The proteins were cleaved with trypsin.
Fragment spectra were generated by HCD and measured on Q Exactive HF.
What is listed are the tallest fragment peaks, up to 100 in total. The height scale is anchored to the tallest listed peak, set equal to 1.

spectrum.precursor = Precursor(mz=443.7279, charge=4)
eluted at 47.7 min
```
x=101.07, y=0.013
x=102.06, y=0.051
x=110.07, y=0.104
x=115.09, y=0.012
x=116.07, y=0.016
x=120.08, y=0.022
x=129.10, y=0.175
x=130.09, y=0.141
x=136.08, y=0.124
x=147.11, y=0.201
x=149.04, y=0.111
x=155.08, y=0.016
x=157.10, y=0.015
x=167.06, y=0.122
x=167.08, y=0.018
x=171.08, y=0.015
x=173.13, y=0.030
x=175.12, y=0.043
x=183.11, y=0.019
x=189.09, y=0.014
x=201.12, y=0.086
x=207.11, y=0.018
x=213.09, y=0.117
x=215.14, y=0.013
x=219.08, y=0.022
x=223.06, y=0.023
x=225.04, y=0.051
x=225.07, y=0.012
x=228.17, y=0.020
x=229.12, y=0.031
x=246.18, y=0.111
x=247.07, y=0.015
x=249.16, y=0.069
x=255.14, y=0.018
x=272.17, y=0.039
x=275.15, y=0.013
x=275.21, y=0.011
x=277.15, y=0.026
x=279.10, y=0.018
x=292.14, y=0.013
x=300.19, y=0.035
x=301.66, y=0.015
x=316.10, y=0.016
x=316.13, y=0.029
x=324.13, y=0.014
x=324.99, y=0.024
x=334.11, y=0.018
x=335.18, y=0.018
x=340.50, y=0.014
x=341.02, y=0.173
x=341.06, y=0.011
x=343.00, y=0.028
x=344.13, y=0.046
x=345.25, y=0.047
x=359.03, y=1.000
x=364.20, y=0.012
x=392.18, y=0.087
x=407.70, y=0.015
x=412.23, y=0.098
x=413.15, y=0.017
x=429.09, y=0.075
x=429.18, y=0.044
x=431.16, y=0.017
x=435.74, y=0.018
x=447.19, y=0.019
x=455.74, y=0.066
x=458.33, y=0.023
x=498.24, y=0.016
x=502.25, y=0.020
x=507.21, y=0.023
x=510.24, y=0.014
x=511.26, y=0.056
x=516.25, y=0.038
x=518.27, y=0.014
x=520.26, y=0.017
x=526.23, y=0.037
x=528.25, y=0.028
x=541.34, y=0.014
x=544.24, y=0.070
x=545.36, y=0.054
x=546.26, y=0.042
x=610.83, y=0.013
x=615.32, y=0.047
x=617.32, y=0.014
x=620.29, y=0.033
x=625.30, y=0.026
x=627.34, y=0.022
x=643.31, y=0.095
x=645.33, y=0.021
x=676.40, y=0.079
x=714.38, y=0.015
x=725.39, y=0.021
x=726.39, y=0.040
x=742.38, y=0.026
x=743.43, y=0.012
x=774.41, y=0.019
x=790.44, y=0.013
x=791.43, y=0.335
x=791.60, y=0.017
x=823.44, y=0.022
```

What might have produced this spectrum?
1) LYDLDIESPGHEQKK (prob. 99%)

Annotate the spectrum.
101.07  Imm-Q
102.06  Imm-E
110.07  Imm-H
129.10  y1-H2O
130.09  y1-NH3
136.08  Imm-Y
147.11  y1
249.16  a2
275.15  y7+++
275.21  y2
277.15  b2
292.14  int(PGH)
324.13  int(GHE)
335.18  y5++
392.18  b3
412.23  y7++
455.74  y8++
507.21  int(YDLD)
511.26  y9-H2O++
520.26  y9++
620.29  b5
625.30  y11-H2O++
726.39  y6
823.44  y7

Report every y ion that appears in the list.
y1, y2, y5, y6, y7, y8 and y9.

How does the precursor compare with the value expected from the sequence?
The theoretical m/z is 443.7270, which gives an error of +2.1 ppm.

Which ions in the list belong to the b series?
b2, b3 and b5.

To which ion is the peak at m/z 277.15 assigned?
The ion observed at m/z 277.15 is b2. It represents the first 2 residues (LY), charge 1+.